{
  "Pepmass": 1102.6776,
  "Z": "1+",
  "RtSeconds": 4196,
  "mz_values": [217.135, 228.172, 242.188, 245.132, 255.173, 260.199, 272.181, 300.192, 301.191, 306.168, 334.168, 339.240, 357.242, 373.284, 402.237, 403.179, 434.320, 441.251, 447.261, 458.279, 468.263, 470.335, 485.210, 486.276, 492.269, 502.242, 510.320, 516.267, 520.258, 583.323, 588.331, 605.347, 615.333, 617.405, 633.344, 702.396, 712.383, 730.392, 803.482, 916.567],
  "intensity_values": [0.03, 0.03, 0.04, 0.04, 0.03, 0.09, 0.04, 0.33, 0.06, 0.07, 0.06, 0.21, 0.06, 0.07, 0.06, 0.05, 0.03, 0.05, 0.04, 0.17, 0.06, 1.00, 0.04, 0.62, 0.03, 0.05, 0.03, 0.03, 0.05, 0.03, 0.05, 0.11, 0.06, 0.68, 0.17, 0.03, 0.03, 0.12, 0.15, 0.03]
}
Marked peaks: internal FP-CO = 217.135 | y2-H2O+ = 242.188 | internal FP = 245.132 | y2+ = 260.199 | b3+ = 300.192 | b3+ iso1 = 301.191 | internal PLK = 339.240 | y3+ = 373.284 | a4+ = 458.279 | b4-H2O+ = 468.263 | y4+ = 470.335 | b4+ = 486.276 | a5+ = 605.347 | b5-H2O+ = 615.333 | y5+ = 617.405 | b5+ = 633.344 | a6+ = 702.396 | b6-H2O+ = 712.383 | b6+ = 730.392 | y6+ = 803.482 | y7+ = 916.567
Best match: SVIWFPLKI
Reliability: confident
Mods: none | Molecular formula: C57H87N11O11 | Theoretical neutral mass: 1101.6587 Da | Precursor error: +10.6 ppm | Matched intensity: 83% | Bond coverage: 6 of 8 | From protein: Proteinase-activated receptor 2 (F2RL1, P55085) | Position in protein: 124-132 | Order not fixed by the main ion series: S1-V2, K8-I9

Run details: Species of origin: Homo sapiens. Recorded for this sample: material: pancreatic islets; clinical group: non-diabetic donor; treatment: none (untreated); extract: HLA class I-bound peptides (W6/32 immunoprecipitation). These are peptides measured without any protease digest. What were the spectra measured on? timsTOF SCP.